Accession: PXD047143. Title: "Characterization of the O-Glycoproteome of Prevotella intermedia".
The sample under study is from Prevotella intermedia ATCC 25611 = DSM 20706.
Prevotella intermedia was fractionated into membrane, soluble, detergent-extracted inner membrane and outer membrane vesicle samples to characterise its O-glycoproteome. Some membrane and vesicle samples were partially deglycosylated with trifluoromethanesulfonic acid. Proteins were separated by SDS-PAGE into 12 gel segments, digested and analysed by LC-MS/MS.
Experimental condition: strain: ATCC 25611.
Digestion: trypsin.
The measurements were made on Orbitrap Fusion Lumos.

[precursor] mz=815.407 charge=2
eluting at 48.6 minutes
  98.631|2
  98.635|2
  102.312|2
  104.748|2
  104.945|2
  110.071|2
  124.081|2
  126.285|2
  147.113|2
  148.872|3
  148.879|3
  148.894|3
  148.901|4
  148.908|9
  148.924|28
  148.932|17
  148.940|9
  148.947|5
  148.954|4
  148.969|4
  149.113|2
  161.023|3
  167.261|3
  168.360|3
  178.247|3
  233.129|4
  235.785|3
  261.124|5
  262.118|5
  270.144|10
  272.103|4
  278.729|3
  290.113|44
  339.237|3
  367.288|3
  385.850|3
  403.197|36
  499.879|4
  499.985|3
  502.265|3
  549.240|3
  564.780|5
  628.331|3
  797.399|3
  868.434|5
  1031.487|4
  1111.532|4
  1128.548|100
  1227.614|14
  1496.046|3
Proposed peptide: SW(+15.99)LVPYAQYSMLR (confidence 0.75); else something unlisted (confidence 0.25)
Marked peaks: [(233.129, "internal PY-CO"), (261.124, "internal PY"), (262.118, "a2"), (272.103, "b2-H2O"), (290.113, "b2"), (403.197, "b3"), (502.265, "b4"), (564.780, "y9++"), (797.399, "y6"), (868.434, "y7"), (1031.487, "y8"), (1111.532, "y9-NH3"), (1128.548, "y9"), (1227.614, "y10")]